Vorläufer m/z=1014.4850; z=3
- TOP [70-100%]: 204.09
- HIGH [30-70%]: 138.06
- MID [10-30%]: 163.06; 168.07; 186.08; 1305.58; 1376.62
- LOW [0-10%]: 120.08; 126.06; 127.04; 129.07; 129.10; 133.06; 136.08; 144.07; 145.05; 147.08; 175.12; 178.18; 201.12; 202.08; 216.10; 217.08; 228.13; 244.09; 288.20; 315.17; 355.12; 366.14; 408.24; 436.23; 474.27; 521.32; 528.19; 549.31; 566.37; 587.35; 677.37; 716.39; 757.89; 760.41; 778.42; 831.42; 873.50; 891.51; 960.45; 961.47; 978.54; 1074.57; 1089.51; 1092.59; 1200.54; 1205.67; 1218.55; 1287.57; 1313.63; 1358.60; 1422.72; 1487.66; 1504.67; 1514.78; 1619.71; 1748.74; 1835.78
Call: AVQHLQTISNLSEN[+0.9840]QASEEEDELGELR via the M+1 peak (prob. 85%)
Modifications: deamidation on N14; Elemental formula: C125H202N36O52; Explained intensity: 45%; Bonds covered: 21 of 26; Order taken from the database: A1-H4, G24-E25
What each peak is: [(1305.58, "y11"), (1376.62, "y12"), (1089.51, "y9"), (716.39, "y6"), (1218.55, "y10"), (778.42, "b7"), (474.27, "y4"), (288.20, "y2"), (549.31, "b5"), (891.51, "b8"), (175.12, "y1"), (677.37, "b6"), (1619.71, "y14"), (873.50, "b8-H2O"), (831.42, "y7"), (244.09, "int. N[+0.9840]Q"), (1092.59, "b10"), (587.35, "y5"), (436.23, "b4"), (760.41, "b7-H2O"), (1205.67, "b11"), (1504.67, "y13"), (1074.57, "b10-H2O"), (217.08, "int. SE"), (1200.54, "y10-H2O"), (978.54, "b9"), (1835.78, "y16"), (1358.60, "y12-H2O"), (1487.66, "y13-NH3"), (1748.74, "y15"), (216.10, "int. N[+0.9840]Q-CO"), (202.08, "int. SN"), (521.32, "a5"), (201.12, "int. IS"), (228.13, "int. VQ"), (315.17, "int. ISN"), (408.24, "a4"), (1287.57, "y11-H2O")]

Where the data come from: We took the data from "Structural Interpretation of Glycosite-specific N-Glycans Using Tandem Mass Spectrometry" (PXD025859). Experimental condition: organism: Mus musculus; material: brain; treatment: hexosaminidase. The protease used was trypsin. The instrument was Orbitrap Fusion Lumos, and the fragmentation method was HCD.